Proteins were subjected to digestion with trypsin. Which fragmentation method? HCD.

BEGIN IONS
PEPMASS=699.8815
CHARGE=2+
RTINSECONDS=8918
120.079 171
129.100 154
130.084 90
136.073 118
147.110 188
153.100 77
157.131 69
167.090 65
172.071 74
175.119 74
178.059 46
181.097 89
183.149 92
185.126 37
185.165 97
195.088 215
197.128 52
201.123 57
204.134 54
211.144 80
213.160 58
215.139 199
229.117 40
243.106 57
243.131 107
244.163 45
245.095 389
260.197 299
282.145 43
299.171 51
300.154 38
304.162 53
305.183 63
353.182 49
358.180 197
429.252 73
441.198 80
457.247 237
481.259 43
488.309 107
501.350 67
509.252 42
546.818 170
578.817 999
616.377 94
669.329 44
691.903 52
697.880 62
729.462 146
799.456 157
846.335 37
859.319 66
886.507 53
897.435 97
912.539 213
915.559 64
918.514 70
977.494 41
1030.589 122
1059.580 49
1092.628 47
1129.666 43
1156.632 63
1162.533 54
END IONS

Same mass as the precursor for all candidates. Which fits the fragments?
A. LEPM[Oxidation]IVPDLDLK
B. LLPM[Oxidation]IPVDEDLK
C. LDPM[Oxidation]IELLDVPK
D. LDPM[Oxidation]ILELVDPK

LEPM[Oxidation]IVPDLDLK, option A.

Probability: 99%
Peak annotations: 130.084 [y1-NH3]; 147.110 [y1]; 215.139 [a2]; 243.131 [b2]; 260.197 [y2]; 358.180 [PM[Oxidation]I internal]; 441.198 [PDLD internal]; 457.247 [PM[Oxidation]IV internal]; 488.309 [y4]; 546.818 [y10-CH4SO++]; 578.817 [y10++]; 669.329 [PM[Oxidation]IVPD internal]; 799.456 [y7]; 912.539 [y8]; 1059.580 [y9]; 1092.628 [y10-CH4SO]; 1156.632 [y10]